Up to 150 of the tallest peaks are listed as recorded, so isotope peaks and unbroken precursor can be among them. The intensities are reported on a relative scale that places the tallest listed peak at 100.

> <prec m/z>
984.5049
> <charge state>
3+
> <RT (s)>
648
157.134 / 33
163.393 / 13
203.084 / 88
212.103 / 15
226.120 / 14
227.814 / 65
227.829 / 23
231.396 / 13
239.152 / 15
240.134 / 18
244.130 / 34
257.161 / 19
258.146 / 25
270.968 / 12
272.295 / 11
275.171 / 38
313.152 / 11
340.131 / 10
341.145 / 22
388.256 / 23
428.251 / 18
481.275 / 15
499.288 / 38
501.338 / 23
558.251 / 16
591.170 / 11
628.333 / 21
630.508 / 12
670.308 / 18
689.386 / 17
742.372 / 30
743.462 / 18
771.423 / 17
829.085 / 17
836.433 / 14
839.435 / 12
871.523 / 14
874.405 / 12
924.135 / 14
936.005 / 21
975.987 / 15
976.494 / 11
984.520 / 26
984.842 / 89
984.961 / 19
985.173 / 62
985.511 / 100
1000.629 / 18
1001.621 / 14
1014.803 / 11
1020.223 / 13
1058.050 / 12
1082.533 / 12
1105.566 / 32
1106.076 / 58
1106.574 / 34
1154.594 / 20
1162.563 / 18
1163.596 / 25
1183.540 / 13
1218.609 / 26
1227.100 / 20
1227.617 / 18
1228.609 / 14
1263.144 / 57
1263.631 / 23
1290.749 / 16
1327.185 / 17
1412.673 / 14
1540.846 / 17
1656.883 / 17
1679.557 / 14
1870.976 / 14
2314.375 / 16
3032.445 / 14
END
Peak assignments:
157.134,a2
257.161,y2-H2O
258.146,y2-NH3
275.171,y2
341.145,int(ENP)
388.256,y3
428.251,b4
481.275,b5-H2O
499.288,b5
501.338,y4
628.333,b6
670.308,int(PNETLD)
689.386,y11^2
742.372,b7
743.462,y6
839.435,b8
871.523,y7
1105.566,y18^2
1106.076,y18^2+i
1106.574,y18^2+2i
1183.540,b11
1218.609,y20-NH3^2
1227.100,y20^2
1290.749,y10
1540.846,y12
Peptide call: ALDKAENPNETLDYSYQKQLELLQK (firm)
PTMs: none; Molecular formula: C130H207N33O45; Precursor mass error: +0.2 ppm; Cleavages seen: 14 of 24; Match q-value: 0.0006

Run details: The sample: material: bacterial colonies isolated from retail chicken meat; medium: selective agar, microaerobic, 37 °C; extract: whole-cell lysate, in-gel trypsin digest. The digesting enzyme was trypsin. Instrument | Orbitrap Exploris 240.